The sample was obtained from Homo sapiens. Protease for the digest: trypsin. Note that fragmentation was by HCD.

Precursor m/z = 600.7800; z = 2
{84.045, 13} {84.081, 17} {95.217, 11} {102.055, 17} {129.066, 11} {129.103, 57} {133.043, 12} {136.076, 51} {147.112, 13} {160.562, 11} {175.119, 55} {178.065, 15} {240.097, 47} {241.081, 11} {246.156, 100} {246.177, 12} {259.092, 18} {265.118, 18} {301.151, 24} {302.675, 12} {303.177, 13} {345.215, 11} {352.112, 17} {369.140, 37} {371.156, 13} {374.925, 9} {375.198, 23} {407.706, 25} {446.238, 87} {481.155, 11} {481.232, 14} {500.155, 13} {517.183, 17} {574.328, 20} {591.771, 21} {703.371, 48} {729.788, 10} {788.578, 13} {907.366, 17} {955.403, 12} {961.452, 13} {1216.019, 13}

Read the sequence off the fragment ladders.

Precursor m/z = 600.7800, charge = 2+, neutral mass = 1199.545 Da.

The y series goes from the C-terminus, and its starting value is water plus a proton (19.018):
y1 175.119: +156.101 = R
y2 246.156: +71.037 = A
y3 375.198: +129.042 = E
y4 446.238: +71.040 = A
y5 574.328: +128.090 = K
y6 703.371: +129.043 = E
y8 961.452: +258.081 = possibly E + E
Step from the last y ion to MH+: 239.10 = a gap that this step does not resolve

We read the b series from the N-terminus, starting from a proton (1.007):
b ion 240.097: +239.090 = a gap that this step does not resolve
b ion 369.140: +129.043 = E
b ion 955.403: +586.263 = a gap that this step does not resolve
(MH+ - H2O) less the final b ion: 227.14 = possibly A + R, or L/I + N, or Q + V

Joining the ladders at b 369.140 and y 703.371: 129.05 = E

Partial sequence: [239.090 Da]EEEKAEAR.

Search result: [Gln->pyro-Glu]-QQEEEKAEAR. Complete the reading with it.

239.090 = [Gln->pyro-Glu]-QQ (calculated 239.091)
Whole peptide: calculated 1199.542 Da, measured 1199.545.

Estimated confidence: confident
Fragment annotation: 84.045 a1 | 84.081 Imm-K-NH3 | 102.055 Imm-E | 175.119 y1 | 240.097 b2 | 241.081 int. EE-H2O | 246.156 y2 | 259.092 int. EE | 352.112 b3-NH3 | 369.140 b3 | 375.198 y3 | 407.706 y7-H2O^2+ | 446.238 y4 | 481.155 b4-NH3 | 481.232 y8^2+ | 574.328 y5 | 591.771 precursor-H2O^2+ | 703.371 y6 | 955.403 b8 | 961.452 y8